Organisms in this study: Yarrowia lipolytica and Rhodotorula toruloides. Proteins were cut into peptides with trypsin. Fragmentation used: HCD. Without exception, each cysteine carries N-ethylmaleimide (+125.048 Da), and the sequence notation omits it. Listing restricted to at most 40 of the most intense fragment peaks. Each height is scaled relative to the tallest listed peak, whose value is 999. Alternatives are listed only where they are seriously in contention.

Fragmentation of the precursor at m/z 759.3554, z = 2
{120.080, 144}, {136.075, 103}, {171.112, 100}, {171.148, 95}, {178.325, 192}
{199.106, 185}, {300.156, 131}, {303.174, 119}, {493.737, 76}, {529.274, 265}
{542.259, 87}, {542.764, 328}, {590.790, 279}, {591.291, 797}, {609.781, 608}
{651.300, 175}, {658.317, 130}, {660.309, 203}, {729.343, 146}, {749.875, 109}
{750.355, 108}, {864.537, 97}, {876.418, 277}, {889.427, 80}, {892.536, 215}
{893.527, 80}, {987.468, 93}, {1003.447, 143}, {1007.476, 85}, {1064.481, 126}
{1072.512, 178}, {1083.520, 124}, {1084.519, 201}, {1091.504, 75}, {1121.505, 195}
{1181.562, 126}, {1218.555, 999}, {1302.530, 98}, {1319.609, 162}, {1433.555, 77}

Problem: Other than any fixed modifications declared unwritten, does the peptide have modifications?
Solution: No, nothing to report.

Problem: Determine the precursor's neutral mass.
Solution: That works out to 1516.696 Da: (m/z − 1.00728) × 2.

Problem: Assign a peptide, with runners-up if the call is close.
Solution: TPTPGGMFAEPEQR, 0.99

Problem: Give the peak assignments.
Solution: y2 303.174 | y4 529.274 | y5 658.317 | y6 729.343 | y7 876.418 | y8 1007.476 | y9 1064.481 | y10 1121.505 | y11 1218.555 | y11²⁺ 609.781 | y12 1319.609 | y12²⁺ 660.309 | b2 199.106 | b3 300.156 | y12-H2O²⁺ 651.300 | a2 171.112 | prec-H2O²⁺ 750.355 | Imm-F 120.080

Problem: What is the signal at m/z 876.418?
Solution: mz=876.418; ion=y7; description=the last 7 residues (FAEPEQR), charge 1+

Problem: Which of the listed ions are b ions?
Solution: b2 and b3.

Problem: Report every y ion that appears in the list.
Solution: y2, y4, y5, y6, y7, y8, y9, y10, y11 and y12.